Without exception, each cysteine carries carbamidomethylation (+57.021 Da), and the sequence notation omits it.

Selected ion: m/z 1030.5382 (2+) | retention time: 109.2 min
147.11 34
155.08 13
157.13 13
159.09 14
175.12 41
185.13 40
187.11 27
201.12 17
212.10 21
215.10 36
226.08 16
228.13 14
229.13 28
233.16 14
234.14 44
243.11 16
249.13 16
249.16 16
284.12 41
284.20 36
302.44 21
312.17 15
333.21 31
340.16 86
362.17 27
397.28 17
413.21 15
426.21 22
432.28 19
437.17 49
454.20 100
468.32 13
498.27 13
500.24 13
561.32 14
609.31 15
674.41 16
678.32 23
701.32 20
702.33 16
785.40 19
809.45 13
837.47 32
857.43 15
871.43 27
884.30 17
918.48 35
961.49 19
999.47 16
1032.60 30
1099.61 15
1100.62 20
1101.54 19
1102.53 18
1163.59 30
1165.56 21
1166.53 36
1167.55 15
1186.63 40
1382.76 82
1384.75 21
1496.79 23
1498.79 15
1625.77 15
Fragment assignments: 147.11: y1, 212.10: int PGG, 234.14: y2, 243.11: int GGQ, 333.21: y3, 340.16: int QNP, 362.17: b4-NH3, 432.28: y4, 454.20: int PGGQN, 561.32: y5, 674.41: y6, 678.32: b7, 837.47: y7, 857.43: b9-NH3, 918.48: y17++, 961.49: b10, 1099.61: y9, 1186.63: y10, 1382.76: y12, 1496.79: y13
Matches:
1. [Gln->pyro-Glu]-QLPGGQNPVSYVYLEVVSK (0.99)
Modified residues: cyclisation to pyroglutamate on the N-terminus
Formula: C95H146N22O29
Precursor mass error: -0.4 ppm
Intensity explained: 42%
From protein: Complement C5 (C5, P01031)
Position in protein: 91-109
Protein's organism: Homo sapiens
Measured neutral mass: 2059.062 Da
Stretches of unproven order: Q1-L2, P3-Q6, P8-V9, Y11-V12

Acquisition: The sample analysed here came from Homo sapiens. Experimental condition: material: wound fluid; clinical group: fingertip amputation wound; treatment: silicone finger cap. For digestion, trypsin was used. Spectrometer: Q Exactive HF.